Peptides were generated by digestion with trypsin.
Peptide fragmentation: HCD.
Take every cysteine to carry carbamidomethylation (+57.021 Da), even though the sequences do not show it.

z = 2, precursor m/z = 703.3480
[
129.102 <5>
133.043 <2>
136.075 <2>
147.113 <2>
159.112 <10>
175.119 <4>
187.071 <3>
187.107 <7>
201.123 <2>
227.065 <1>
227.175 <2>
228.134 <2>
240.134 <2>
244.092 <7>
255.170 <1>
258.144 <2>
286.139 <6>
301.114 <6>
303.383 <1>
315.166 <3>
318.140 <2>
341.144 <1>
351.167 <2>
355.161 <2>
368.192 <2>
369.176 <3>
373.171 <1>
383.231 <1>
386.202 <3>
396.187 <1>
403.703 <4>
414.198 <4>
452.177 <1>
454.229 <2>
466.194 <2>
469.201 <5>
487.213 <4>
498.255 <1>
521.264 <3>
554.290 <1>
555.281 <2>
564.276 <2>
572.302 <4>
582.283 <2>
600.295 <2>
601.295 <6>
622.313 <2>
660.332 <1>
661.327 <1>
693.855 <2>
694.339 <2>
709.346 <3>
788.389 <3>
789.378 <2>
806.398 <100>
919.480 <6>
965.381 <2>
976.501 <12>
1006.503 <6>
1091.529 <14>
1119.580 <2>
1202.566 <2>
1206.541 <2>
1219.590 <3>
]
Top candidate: SVQDGLPSTSTSAR
Confidence: confident, 99%
Modifications: none; Formula: C56H96N18O24; Error: -2.2 ppm; Precursor neutral mass: 1404.681 Da
Annotated peaks: {"a2": 159.112, "y1": 175.119, "b2": 187.107, "VQ internal": 228.134, "QD internal": 244.092, "DGL internal": 286.139, "QDG internal": 301.114, "b3": 315.166, "PSTS internal": 373.171, "y8++": 403.703, "QDGL internal": 414.198, "b5-H2O": 469.201, "b5": 487.213, "y5": 521.264, "a6": 572.302, "b6-H2O": 582.283, "b6": 600.295, "y12-H2O++": 601.295, "y6": 622.313, "precursor-H2O++": 694.339, "y7": 709.346, "y8-H2O": 788.389, "y8-NH3": 789.378, "y8": 806.398, "y9": 919.480, "y10": 976.501, "y11": 1091.529, "y12-NH3": 1202.566, "y12": 1219.590}